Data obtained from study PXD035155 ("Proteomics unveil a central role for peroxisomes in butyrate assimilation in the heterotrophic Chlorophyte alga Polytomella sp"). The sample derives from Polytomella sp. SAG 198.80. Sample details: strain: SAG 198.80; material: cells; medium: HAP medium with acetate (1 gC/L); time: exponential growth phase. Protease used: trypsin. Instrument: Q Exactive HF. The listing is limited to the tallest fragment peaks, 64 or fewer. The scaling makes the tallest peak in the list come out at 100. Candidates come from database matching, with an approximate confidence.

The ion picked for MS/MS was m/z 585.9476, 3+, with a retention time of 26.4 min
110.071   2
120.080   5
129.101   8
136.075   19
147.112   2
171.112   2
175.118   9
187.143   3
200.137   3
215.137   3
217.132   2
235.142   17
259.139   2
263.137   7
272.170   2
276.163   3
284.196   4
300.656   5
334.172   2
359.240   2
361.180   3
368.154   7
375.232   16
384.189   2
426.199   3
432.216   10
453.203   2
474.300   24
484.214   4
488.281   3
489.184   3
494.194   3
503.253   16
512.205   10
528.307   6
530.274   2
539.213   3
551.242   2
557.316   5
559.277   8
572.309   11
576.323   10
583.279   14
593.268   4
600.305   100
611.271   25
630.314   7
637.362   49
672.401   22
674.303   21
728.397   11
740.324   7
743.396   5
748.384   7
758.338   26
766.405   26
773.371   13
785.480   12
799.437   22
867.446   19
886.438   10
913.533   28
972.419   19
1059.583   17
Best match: TGSEHVFMTEYVVTR
Estimated confidence: 99%
Modified residues: none
Formula: C77H118N20O25S
Calculated monoisotopic mass: 1754.8298 Da
Precursor error: -5.0 ppm
Explained intensity: 41%
Protein: Mitogen-activated protein kinase (PPAR00522_LOCUS22806, A0A7S0YYC0)
Observed mass: 1754.821 Da
Residues whose order the peaks leave open: T1-H5
Annotation: imm(H) 110.071, imm(F) 120.080, imm(Y) 136.075, y1 175.118, y2-NH3 259.139, y2 276.163, y3 375.232, int. SEHV 453.203, y4 474.300, a5 484.214, b5-H2O 494.194, b5 512.205, a6 583.279, b6-H2O 593.268, b6 611.271, y5 637.362, b7-H2O 740.324, y6-H2O 748.384, b7 758.338, y6 766.405, y7 867.446, b9-H2O 972.419
Apparently also in the isolation window: IGLLVDSAEPR (2+), giving b2 171.112, y2 272.170, b3 284.196, y5 559.277, y6 674.303, y7 773.371